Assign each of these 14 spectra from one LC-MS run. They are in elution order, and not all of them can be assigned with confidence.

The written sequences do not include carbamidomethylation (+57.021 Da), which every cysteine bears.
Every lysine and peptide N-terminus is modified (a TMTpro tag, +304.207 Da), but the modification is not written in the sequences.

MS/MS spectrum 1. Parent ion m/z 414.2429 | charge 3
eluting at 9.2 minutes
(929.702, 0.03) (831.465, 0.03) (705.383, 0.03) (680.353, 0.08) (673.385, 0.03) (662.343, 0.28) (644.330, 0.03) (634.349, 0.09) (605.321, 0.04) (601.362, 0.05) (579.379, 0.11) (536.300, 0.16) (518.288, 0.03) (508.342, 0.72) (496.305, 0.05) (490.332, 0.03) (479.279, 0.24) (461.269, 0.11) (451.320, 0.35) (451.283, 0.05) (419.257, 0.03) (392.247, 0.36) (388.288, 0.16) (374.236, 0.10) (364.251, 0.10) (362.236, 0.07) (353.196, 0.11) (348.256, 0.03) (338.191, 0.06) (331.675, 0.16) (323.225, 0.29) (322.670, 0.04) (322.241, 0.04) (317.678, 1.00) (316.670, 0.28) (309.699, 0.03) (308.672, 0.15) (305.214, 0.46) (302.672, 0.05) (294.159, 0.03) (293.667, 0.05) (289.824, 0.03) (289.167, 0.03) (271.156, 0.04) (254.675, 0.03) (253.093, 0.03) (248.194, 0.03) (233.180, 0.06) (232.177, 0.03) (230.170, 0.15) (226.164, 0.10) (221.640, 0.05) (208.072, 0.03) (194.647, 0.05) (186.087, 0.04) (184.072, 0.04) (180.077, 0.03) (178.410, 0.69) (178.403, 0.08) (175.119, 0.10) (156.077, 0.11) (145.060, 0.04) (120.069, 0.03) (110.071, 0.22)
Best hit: GQDGAGK (0.50)
Assignments:
ion	m/z
y1	451.320
y1++	226.164
y2	508.342
y2++	254.675
y3	579.379
b1	362.236
b3	605.321
b4	662.343
y2-H2O	490.332
b4-H2O	644.330
a4	634.349
int GAG	186.087
intact tag	305.214

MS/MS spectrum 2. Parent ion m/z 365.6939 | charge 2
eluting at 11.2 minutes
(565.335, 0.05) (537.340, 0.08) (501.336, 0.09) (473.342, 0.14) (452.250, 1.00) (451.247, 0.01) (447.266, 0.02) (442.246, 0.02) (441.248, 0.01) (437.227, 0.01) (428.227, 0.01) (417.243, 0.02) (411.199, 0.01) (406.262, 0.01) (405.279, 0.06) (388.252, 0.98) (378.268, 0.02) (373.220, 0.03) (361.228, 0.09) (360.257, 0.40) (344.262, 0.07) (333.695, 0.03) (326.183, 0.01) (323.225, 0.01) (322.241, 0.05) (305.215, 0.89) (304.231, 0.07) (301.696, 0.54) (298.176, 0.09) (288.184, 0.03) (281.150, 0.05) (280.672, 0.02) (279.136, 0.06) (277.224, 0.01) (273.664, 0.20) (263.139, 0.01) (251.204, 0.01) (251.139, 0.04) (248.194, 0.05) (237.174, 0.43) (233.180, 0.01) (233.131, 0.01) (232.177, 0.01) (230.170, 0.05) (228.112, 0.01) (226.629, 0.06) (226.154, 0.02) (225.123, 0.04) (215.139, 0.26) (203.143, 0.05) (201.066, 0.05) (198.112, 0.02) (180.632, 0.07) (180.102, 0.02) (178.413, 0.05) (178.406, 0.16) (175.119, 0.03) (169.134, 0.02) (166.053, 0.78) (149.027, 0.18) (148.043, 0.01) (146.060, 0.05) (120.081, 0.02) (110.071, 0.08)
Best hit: unidentified

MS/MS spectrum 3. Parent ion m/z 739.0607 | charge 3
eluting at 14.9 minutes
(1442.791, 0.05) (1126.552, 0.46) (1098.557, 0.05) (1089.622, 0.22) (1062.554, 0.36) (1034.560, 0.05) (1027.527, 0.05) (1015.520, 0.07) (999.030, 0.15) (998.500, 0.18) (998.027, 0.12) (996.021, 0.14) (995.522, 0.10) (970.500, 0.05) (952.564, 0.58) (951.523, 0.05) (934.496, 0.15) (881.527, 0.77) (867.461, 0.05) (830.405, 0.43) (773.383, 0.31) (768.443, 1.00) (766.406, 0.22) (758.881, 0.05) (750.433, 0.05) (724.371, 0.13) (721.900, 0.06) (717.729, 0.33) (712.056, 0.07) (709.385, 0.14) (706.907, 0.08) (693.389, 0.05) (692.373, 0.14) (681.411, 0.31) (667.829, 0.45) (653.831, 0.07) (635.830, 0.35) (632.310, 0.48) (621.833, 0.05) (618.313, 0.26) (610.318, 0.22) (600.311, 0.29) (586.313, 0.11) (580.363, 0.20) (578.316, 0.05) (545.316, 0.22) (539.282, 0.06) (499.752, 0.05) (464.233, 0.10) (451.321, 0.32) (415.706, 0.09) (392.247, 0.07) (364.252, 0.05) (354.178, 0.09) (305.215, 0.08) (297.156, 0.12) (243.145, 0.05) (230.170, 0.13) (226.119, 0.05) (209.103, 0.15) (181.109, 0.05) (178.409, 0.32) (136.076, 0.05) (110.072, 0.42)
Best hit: no peptide assigned

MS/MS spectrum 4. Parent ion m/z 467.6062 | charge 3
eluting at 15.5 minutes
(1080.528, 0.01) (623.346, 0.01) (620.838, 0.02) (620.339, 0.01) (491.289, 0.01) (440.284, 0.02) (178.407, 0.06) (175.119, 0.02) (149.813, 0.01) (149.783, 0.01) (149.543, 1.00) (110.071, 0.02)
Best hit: no peptide assigned

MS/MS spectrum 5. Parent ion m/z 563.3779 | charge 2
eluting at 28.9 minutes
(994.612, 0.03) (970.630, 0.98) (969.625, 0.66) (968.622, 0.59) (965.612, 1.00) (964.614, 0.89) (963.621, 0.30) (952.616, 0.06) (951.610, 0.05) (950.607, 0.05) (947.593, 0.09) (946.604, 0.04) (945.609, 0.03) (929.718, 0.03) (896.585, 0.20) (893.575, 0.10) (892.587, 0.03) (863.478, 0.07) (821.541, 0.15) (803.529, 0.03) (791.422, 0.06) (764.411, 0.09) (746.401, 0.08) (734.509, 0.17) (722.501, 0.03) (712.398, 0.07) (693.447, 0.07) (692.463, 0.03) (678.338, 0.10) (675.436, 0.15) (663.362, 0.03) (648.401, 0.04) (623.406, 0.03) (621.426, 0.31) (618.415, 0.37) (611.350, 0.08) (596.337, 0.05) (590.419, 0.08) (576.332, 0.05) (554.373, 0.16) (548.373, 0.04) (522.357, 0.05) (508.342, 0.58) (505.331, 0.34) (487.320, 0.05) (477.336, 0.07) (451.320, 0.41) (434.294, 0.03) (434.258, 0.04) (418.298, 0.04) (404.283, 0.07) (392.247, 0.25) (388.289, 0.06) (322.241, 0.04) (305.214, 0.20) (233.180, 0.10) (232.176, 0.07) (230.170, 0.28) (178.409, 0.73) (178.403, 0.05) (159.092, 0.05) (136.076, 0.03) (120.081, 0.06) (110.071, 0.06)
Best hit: unassigned

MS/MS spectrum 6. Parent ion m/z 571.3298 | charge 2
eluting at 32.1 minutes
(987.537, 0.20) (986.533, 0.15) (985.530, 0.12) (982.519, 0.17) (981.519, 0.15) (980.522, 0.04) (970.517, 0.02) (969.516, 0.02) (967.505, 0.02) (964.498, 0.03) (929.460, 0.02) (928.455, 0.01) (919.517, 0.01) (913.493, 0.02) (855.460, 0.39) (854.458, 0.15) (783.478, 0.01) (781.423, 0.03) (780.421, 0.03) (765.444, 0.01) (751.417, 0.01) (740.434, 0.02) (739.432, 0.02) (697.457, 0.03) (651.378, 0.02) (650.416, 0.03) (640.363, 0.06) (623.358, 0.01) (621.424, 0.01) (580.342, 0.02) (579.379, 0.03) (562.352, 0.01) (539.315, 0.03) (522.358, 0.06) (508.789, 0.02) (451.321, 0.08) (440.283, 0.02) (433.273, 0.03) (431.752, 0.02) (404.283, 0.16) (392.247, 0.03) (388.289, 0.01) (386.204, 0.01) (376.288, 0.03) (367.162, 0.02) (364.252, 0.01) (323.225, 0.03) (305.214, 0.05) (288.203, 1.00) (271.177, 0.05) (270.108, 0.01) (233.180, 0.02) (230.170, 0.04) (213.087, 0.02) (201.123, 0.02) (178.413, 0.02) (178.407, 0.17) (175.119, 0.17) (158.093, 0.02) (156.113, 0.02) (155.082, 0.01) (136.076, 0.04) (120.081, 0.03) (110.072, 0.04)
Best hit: SFTVDIR (0.85)
Assignments:
ion	m/z
y1	175.119
y2	288.203
b1	392.247
b2	539.315
b3	640.363
b4	739.432
b5	854.458
y1-NH3	158.093
y2-NH3	271.177
y3-NH3	386.204
a1	364.252
immonium F	120.081
intact tag	305.214

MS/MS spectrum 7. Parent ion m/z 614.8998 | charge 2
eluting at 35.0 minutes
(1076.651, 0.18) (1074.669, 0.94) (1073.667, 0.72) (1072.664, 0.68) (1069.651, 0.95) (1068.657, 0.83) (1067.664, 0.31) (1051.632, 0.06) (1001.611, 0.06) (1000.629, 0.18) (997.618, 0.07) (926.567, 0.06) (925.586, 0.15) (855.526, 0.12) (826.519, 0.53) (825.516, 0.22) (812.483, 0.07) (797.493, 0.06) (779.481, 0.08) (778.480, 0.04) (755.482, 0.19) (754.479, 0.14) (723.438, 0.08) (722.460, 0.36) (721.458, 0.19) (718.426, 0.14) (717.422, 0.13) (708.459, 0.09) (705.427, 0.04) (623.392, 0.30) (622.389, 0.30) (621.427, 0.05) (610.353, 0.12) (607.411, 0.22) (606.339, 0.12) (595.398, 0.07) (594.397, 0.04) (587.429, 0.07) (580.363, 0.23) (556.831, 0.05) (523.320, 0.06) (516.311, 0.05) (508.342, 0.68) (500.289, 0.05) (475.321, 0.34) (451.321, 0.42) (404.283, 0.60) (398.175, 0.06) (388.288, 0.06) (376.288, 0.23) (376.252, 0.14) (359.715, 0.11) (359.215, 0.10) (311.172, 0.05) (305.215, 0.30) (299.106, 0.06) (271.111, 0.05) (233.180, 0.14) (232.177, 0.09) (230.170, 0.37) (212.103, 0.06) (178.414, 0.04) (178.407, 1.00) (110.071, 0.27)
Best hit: unidentified

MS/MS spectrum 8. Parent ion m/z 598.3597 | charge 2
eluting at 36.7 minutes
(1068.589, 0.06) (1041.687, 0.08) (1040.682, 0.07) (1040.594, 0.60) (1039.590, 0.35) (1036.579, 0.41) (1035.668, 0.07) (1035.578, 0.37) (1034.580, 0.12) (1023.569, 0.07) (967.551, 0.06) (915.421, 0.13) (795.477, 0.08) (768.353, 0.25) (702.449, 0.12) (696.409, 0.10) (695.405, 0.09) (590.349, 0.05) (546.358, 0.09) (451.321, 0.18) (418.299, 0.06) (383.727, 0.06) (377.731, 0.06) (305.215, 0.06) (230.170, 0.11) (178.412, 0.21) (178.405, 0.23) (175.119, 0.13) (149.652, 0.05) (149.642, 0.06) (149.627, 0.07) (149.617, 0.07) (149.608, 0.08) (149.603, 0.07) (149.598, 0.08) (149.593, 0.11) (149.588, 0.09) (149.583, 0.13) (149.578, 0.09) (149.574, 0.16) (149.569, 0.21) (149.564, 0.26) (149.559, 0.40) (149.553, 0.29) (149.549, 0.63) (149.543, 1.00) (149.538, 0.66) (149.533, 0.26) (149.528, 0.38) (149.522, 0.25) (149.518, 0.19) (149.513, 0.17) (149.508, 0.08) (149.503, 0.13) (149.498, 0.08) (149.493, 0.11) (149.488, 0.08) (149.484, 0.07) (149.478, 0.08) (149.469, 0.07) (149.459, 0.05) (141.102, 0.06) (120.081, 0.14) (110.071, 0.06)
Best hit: unidentified

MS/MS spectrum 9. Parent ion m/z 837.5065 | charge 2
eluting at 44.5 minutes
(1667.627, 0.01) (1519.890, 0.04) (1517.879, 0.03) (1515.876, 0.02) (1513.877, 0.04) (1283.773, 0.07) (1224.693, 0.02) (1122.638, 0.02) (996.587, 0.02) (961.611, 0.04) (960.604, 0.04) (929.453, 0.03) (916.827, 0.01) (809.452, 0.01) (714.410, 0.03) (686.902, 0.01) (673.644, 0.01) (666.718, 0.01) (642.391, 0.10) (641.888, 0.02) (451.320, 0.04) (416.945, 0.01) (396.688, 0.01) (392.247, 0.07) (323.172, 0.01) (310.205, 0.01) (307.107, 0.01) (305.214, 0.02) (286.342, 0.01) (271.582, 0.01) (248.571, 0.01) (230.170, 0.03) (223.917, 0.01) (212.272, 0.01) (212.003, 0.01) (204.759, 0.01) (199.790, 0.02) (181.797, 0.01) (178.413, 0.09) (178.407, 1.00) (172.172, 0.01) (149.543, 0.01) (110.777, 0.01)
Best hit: no reliable match

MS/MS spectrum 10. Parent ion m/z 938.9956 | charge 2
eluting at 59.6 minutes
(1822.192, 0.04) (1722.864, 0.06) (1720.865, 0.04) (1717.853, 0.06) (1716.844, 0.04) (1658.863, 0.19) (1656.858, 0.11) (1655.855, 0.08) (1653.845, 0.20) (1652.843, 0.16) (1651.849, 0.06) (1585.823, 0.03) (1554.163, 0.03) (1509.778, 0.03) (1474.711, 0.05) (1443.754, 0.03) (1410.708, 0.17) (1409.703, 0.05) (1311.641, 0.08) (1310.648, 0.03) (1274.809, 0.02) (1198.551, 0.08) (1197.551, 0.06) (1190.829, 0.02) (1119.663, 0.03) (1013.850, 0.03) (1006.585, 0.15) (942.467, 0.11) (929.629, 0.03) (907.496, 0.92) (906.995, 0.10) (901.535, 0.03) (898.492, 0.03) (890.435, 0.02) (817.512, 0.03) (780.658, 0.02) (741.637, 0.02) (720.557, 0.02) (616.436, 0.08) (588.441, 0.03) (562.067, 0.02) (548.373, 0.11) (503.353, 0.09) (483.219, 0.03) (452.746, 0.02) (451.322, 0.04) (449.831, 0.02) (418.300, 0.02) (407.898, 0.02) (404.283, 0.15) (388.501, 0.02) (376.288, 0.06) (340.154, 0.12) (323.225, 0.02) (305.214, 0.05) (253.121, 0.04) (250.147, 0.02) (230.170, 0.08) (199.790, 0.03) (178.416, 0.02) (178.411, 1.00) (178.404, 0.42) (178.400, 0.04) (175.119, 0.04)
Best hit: no reliable match

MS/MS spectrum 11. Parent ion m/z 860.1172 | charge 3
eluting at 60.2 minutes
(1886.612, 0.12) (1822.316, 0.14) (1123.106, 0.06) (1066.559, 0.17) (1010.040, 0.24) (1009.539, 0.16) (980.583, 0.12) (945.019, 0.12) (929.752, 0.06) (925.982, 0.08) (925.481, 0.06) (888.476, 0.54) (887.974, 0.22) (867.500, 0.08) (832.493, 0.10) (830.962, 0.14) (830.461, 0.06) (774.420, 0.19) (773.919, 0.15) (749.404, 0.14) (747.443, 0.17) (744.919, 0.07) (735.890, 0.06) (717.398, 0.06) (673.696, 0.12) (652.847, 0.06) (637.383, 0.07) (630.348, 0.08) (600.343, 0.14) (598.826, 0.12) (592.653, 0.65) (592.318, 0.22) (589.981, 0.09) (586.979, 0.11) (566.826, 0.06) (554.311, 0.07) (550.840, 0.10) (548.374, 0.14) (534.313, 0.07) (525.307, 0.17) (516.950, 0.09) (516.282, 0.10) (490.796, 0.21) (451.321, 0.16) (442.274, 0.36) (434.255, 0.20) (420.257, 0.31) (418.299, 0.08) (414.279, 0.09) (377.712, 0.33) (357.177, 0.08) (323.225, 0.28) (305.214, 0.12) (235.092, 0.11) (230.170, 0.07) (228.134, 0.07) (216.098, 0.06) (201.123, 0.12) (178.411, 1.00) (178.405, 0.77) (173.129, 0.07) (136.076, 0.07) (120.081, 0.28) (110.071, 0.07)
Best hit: not identified

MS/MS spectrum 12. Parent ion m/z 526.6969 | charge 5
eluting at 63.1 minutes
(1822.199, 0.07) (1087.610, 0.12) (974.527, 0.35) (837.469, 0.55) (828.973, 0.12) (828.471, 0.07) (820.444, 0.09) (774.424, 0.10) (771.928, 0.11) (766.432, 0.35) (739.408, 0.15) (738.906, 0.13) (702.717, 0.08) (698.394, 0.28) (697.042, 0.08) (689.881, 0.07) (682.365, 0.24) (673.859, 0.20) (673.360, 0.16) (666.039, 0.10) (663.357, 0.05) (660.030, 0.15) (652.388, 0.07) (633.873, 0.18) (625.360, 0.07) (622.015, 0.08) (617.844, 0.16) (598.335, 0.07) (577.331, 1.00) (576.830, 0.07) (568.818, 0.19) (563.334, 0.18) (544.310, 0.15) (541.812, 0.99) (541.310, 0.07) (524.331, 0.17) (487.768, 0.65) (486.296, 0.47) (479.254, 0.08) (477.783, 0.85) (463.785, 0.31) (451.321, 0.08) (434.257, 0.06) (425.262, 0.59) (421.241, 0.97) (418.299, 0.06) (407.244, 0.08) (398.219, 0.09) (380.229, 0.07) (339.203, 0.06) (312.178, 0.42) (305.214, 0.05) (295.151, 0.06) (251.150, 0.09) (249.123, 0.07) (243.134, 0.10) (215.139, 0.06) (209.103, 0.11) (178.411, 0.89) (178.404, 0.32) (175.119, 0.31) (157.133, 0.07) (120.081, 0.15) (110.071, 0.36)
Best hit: ESGGPIELFFSMKM(+15.99)K (0.30); alternatively ESGGPIELFFSM(+15.99)KMK (0.15)
Assignments (top candidate):
ion	m/z
y1	451.321
y6++	698.394
y7++	771.928
y8++	828.471
b1	434.257
b7	974.527
b8	1087.610
y6-NH3++	689.881
immonium F	120.081
intact tag	305.214
y8++ isotope	828.973

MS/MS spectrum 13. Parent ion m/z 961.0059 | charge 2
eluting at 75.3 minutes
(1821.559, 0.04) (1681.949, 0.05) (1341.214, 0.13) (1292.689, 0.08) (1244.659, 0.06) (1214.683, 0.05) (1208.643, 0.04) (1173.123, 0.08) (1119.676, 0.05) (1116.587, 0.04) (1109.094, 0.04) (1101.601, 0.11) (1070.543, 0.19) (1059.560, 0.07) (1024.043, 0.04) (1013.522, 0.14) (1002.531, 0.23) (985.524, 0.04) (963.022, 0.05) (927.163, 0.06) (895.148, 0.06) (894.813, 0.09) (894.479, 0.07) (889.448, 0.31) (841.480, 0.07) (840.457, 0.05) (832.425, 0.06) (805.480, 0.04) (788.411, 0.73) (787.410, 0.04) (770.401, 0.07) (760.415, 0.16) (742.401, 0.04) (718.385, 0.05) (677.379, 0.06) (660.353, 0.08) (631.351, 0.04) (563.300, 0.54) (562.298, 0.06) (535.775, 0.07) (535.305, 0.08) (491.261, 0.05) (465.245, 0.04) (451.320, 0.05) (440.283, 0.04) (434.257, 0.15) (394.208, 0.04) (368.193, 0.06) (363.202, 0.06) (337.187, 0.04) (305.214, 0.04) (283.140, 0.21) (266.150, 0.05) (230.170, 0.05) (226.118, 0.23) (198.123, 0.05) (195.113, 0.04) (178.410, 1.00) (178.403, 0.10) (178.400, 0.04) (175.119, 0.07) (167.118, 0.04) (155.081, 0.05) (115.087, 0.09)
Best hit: no confident match

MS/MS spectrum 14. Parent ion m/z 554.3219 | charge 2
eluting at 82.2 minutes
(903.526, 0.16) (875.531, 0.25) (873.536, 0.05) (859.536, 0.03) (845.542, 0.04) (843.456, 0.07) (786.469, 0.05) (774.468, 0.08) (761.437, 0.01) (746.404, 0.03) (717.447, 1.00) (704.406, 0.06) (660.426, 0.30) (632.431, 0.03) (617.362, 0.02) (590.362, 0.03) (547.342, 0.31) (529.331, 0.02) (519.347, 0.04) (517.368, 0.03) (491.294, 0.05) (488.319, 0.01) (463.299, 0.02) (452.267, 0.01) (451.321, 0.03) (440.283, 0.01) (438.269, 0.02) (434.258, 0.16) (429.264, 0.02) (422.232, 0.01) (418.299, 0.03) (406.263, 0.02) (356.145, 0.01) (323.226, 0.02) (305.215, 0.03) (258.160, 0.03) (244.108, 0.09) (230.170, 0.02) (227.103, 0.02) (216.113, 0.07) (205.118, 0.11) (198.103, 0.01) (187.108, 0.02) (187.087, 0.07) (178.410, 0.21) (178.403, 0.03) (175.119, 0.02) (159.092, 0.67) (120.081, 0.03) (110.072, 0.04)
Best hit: none found

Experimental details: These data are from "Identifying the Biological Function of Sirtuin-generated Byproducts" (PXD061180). Derived from Homo sapiens. Sample conditions: strain: HCT116; material: cell lysate; extract: soluble fraction after 48-58 °C heat gradient; multiplexed treatments: water control, O-acetyl-ADP-ribose, ADP-ribose, nicotinamide, NAD, AMP (1 mM each). The digest was prepared with trypsin. Fragmentation: HCD; instrument: Orbitrap Fusion Lumos.